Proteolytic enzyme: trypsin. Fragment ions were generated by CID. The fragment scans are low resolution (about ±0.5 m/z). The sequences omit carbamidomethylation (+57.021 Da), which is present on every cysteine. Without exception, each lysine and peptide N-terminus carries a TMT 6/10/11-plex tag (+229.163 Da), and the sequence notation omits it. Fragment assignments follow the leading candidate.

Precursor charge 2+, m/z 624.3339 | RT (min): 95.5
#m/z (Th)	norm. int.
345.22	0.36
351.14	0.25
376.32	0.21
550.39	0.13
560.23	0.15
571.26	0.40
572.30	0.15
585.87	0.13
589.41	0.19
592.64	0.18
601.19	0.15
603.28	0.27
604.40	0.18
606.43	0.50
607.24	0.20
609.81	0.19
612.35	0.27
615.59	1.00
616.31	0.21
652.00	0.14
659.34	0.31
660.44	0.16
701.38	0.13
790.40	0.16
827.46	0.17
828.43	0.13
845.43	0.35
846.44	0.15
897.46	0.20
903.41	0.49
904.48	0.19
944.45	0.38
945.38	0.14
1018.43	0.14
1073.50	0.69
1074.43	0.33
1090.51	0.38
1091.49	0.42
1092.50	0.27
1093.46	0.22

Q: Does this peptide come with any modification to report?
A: No, there is none to report.

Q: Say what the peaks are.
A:
589.41  y4
790.40  y6
903.41  y7
345.22  b1
659.34  b4
845.43  b5
944.45  b6
1073.50  b7
827.46  b5-H2O
615.59  p-H2O²⁺
660.44  b4 iso1
846.44  b5 iso1
904.48  y7 iso1
945.38  b6 iso1
1074.43  b7 iso1

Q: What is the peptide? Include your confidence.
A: DINSWVER
Confidence: high, 99%

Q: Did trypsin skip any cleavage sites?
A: None were missed.

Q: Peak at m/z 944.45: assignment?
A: mz=944.45; ion=b6; description=the first 6 residues (DINSWV), charge 1+

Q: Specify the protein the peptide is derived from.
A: Serpin B10 (SERPINB10, P48595), residues 153 to 160.